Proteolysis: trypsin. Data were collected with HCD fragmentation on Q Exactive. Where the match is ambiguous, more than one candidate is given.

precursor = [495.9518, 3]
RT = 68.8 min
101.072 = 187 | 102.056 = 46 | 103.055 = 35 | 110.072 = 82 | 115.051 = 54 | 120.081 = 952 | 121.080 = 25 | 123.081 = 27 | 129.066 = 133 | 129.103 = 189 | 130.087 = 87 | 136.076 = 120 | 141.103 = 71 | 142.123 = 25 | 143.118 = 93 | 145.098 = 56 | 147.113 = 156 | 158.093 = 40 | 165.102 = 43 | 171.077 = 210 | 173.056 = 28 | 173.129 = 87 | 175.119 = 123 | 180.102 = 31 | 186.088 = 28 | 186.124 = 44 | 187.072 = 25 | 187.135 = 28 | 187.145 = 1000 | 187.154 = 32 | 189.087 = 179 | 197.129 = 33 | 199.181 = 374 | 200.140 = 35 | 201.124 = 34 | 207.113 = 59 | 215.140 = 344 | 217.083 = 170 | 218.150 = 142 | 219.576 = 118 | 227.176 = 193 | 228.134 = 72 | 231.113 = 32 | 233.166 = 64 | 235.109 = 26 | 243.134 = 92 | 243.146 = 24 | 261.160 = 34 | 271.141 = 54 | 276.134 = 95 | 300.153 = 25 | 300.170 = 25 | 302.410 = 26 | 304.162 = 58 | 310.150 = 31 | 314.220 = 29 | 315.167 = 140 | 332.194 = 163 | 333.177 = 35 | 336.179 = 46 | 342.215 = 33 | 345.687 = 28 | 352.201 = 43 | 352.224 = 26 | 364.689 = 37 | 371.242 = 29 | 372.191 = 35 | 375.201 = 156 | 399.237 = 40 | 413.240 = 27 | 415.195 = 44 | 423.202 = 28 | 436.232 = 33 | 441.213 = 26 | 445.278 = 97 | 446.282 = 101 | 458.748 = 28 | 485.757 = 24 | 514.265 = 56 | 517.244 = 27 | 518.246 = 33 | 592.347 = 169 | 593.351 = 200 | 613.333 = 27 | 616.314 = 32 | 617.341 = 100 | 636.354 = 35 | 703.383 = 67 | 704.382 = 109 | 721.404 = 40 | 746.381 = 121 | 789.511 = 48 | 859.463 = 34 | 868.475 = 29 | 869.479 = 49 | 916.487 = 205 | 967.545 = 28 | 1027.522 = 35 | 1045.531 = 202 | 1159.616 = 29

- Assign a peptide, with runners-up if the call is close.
  TLILEGLEK[GG]AER
Estimated confidence: 90%
Not ruled out: nothing close

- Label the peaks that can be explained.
  a2 (187.145); b2 (215.140); y7 (916.487); y8 (1045.531); y3 (375.201); y1 (175.119); y5 (746.381); y4 (617.341); y2 (304.162); y8-H2O++ (514.265); imm. E (102.056); y1-NH3 (158.093); y5-H2O++ (364.689); y8-H2O (1027.522); y10++ (636.354); y6 (859.463); b2-H2O (197.129); y7++ (458.748); int(ILEG) (413.240); y4-H2O++ (300.170)